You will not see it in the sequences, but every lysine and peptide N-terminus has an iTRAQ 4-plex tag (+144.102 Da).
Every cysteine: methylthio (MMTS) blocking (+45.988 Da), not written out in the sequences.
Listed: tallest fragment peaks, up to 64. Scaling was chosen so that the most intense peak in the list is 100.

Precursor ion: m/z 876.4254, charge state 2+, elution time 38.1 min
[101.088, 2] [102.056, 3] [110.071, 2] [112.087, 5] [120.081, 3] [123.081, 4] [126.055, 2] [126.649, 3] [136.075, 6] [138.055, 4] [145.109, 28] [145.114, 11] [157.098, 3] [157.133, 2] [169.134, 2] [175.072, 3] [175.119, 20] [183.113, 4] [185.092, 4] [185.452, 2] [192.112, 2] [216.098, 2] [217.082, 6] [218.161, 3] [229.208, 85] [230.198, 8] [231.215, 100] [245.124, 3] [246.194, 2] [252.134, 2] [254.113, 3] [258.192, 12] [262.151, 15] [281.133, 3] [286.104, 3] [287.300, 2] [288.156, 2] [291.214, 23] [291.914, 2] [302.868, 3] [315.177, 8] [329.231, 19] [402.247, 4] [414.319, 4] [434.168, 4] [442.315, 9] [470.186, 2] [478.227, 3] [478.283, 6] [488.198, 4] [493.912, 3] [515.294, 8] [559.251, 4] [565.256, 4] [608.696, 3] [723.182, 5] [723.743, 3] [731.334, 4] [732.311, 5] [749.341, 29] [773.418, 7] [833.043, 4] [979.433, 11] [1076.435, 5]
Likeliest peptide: LALSEDTEPSSSESR (confidence 0.99)
Modifications: only the fixed ones
Precursor mass error: +1.1 ppm
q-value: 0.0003
Protein: Protein FAM171A2 (Fam171a2, A2A699)
Observed mass: 1750.836 Da
Stretches of unproven order: S4-D6, T7-E8, P9-S10, S12-E13
Peaks accounted for: 102.056: imm(E) | 112.087: imm(R-NH3) | 145.109: cleaved tag | 175.119: y1 | 230.198: a1 | 245.124: y2-NH3 | 258.192: b1 | 262.151: y2 | 329.231: b2 | 414.319: a3 | 442.315: b3 | 478.227: y4 | 488.198: PSSSE internal | 565.256: y5 | 731.334: y7-H2O | 732.311: y7-NH3 | 749.341: y7 | 773.418: b6 | 979.433: y9

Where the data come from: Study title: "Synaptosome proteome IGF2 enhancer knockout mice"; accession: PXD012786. Sample from Mus musculus. Recorded for this sample: strain: 129S1 background; material: striatal synaptosomes; itraq channels: wild type and Igf2 enhancer knockout striatum pools. Protease for the digest: trypsin. Mass spectrometer: Q Exactive.